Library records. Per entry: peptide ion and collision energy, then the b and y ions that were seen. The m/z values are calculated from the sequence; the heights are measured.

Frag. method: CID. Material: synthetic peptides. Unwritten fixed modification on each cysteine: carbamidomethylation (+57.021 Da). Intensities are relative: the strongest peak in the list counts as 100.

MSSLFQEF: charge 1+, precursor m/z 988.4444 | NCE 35
Peak: 295.129 / 1 [y2]
Peak: 419.196 / 4 [b4]
Peak: 423.187 / 18 [y3]
Peak: 566.264 / 13 [b5]
Peak: 570.256 / 29 [y4]
Peak: 683.340 / 8 [y5]
Peak: 694.323 / 44 [b6]
Peak: 770.372 / 21 [y6]
Peak: 823.365 / 100 [b7]
Peak: 857.404 / 3 [y7]

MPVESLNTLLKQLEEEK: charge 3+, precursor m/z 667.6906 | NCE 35
Peak: 229.101 / 1 [b2]
Peak: 276.155 / 2 [y2]
Peak: 328.169 / 6 [b3]
Peak: 405.198 / 2 [y3]
Peak: 452.243 / 2 [y7(2+)]
Peak: 457.212 / 2 [b4]
Peak: 508.785 / 2 [y8(2+)]
Peak: 534.241 / 2 [y4]
Peak: 565.327 / 1 [y9(2+)]
Peak: 613.844 / 1 [b11(2+)]
Peak: 615.851 / 2 [y10(2+)]
Peak: 647.325 / 6 [y5]
Peak: 657.328 / 2 [b6]
Peak: 729.414 / 4 [y12(2+)]
Peak: 772.930 / 17 [y13(2+)]
Peak: 775.383 / 6 [y6]
Peak: 798.937 / 3 [b14(2+)]
Peak: 837.451 / 57 [y14(2+)]
Peak: 863.458 / 6 [b15(2+)]
Peak: 872.418 / 2 [b8]
Peak: 886.986 / 61 [y15(2+)]
Peak: 903.478 / 4 [y7]
Peak: 927.979 / 4 [b16(2+)]
Peak: 935.512 / 100 [y16(2+)]
Peak: 985.502 / 1 [b9]
Peak: 1016.562 / 3 [y8]
Peak: 1098.586 / 2 [b10]

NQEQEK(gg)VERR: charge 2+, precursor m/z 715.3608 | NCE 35
Peak: 243.109 / 13 [b2]
Peak: 331.220 / 64 [y2]
Peak: 372.151 / 20 [b3]
Peak: 401.238 / 24 [y5(2+)]
Peak: 460.263 / 3 [y3]
Peak: 465.759 / 13 [y6(2+)]
Peak: 485.733 / 3 [b7(2+)]
Peak: 500.210 / 15 [b4]
Peak: 529.789 / 100 [y7(2+)]
Peak: 550.254 / 5 [b8(2+)]
Peak: 559.331 / 10 [y4]
Peak: 594.310 / 34 [y8(2+)]
Peak: 628.305 / 13 [b9(2+)]
Peak: 629.253 / 23 [b5]
Peak: 658.339 / 66 [y9(2+)]
Peak: 801.469 / 37 [y5]
Peak: 871.390 / 11 [b6]
Peak: 930.512 / 5 [y6]
Peak: 970.459 / 11 [b7]
Peak: 1058.570 / 2 [y7]
Peak: 1099.501 / 34 [b8]
Peak: 1187.613 / 2 [y8]
Peak: 1255.603 / 38 [b9]

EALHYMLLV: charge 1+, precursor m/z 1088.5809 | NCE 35
Peak: 451.230 / 2 [b4]
Peak: 614.293 / 8 [b5]
Peak: 745.334 / 18 [b6]
Peak: 775.417 / 5 [y6]
Peak: 858.418 / 52 [b7]
Peak: 888.501 / 1 [y7]
Peak: 971.502 / 100 [b8]

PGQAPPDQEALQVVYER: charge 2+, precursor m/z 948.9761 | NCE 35
Peak: 283.140 / 4 [b3]
Peak: 354.177 / 7 [b4]
Peak: 451.230 / 1 [b5]
Peak: 467.225 / 6 [y3]
Peak: 566.293 / 7 [y4]
Peak: 663.310 / 11 [b7]
Peak: 665.362 / 6 [y5]
Peak: 723.865 / 2 [y12(2+)]
Peak: 772.391 / 100 [y13(2+)]
Peak: 791.368 / 3 [b8]
Peak: 793.420 / 5 [y6]
Peak: 807.910 / 6 [y14(2+)]
Peak: 906.504 / 4 [y7]
Peak: 920.411 / 4 [b9]
Peak: 977.541 / 6 [y8]
Peak: 991.448 / 1 [b10]
Peak: 1104.532 / 2 [b11]
Peak: 1106.584 / 5 [y9]
Peak: 1232.591 / 2 [b12]
Peak: 1234.643 / 17 [y10]
Peak: 1331.659 / 3 [b13]
Peak: 1349.670 / 1 [y11]
Peak: 1430.727 / 4 [b14]
Peak: 1446.722 / 8 [y12]
Peak: 1543.775 / 34 [y13]
Peak: 1614.812 / 3 [y14]
Peak: 1722.833 / 1 [b16]